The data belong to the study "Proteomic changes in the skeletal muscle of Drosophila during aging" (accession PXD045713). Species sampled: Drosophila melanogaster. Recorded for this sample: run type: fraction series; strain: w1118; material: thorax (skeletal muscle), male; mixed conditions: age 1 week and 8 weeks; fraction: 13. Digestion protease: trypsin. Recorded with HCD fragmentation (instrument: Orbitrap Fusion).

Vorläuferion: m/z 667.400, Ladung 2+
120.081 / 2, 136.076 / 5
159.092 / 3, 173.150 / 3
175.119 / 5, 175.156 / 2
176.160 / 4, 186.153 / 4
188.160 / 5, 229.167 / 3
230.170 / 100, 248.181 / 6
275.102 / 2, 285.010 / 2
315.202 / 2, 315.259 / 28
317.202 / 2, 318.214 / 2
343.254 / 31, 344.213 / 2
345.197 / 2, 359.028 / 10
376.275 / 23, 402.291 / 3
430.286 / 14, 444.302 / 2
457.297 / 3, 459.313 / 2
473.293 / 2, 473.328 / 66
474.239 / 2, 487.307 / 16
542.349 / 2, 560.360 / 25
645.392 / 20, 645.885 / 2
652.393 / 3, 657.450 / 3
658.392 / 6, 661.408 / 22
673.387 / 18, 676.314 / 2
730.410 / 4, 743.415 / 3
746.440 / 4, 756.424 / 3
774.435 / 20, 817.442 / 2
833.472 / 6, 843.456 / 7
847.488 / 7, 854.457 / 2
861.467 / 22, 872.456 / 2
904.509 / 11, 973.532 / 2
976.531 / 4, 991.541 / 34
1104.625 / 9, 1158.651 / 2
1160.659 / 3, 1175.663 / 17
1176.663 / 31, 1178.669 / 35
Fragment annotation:
376.275 y_1 +K[+229.1629]
473.328 y_2 +P
560.360 y_3 +S
661.408 y_4 +T
847.488 y_5 +W
904.509 y_6 +G
991.541 y_7 +S
343.254 b_1 +[+229.1629]-I
430.286 b_2 +S
487.307 b_3 +G
673.387 b_4 +W
774.435 b_5 +T
861.467 b_6 +S
542.349 y_3-H2O
973.532 y_7-H2O
756.424 b_5-H2O
843.456 b_6-H2O
315.259 a_1
402.291 a_2
459.313 a_3
645.392 a_4
746.440 a_5
833.472 a_6
658.392 precursor-H2O^2
159.092 imm(W)
230.170 cleaved tag
Matches:
* [+229.1629]-ISGWTSPK[+229.1629] [99%]
Modifications: a TMT 6/10/11-plex tag on the N-terminus and a TMT 6/10/11-plex tag on K8
Elemental formula: C56[13C]8H102N12[15N]2O16
Calculated mass: 1332.7807 Da
Explained intensity: 71%
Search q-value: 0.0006
Stretches of unproven order: none